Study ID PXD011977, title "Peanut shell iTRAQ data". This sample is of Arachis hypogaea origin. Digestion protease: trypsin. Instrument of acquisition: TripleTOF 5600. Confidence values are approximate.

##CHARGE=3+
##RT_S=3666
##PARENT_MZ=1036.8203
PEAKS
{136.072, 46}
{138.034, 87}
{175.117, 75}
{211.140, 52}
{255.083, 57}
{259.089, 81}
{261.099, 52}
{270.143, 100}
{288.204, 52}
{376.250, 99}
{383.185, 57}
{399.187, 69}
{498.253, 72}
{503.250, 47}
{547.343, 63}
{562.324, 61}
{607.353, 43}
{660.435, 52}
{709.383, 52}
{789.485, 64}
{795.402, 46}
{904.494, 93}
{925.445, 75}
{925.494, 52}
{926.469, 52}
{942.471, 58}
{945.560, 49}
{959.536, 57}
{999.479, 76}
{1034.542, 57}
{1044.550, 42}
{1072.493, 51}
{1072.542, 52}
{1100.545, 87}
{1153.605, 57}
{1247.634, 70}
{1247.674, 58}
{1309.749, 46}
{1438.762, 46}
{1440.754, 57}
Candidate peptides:
#1 [iTRAQ8plex]-AGEFTDFFLTGSNGIFTGFSTEFVGR (90%)
Theoretical neutral mass: 3107.5183 Da
Share of listed intensity explained: 28%
Order taken from the database: G2-E3, T5-D6, F8-F16, S20-G25
Peak assignments:
- y1, 175.117
- y7, 795.402
- y8, 942.471
- y9, 999.479
- y10, 1100.545
- b1, 376.250
- b3, 562.324
- b4, 709.383
- b6, 925.445
- b7, 1072.542